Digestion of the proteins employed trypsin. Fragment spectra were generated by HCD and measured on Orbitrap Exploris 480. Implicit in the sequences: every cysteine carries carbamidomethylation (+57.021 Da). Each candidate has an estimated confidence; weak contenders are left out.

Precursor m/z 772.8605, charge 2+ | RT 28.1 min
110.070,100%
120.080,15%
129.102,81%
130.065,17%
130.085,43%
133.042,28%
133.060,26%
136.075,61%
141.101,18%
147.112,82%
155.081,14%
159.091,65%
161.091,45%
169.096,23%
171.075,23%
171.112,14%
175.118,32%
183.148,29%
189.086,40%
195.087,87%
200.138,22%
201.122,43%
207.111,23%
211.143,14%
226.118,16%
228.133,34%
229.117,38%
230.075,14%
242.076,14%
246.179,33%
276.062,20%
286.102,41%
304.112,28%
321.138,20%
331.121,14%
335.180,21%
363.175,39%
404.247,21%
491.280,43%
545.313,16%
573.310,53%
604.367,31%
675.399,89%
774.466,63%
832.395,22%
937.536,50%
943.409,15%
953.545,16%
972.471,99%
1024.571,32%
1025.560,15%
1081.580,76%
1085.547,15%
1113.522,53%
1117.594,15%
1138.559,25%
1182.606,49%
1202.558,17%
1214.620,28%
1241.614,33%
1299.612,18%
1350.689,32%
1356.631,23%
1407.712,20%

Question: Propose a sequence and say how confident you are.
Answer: TSDCGSYVALSSAVK (confidence 90%)

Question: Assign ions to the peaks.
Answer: 129.10: y1-H2O, 130.09: y1-NH3, 133.04: immonium C(cam), 136.08: immonium Y, 147.11: y1, 161.09: a2, 171.08: b2-H2O, 189.09: b2, 246.18: y2, 286.10: b3-H2O, 304.11: b3, 404.25: y4, 491.28: y5, 604.37: y6, 675.40: y7, 774.47: y8, 937.54: y9, 1024.57: y10, 1081.58: y11, 1241.61: y12, 1356.63: y13

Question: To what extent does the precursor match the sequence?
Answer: The theoretical value, m/z 772.8667, yields a relative error of -8.0 ppm.

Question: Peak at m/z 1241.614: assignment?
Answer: The annotation at m/z 1241.614 is y12, which stands for the last 12 residues (CGSYVALSSAVK), charge 1+.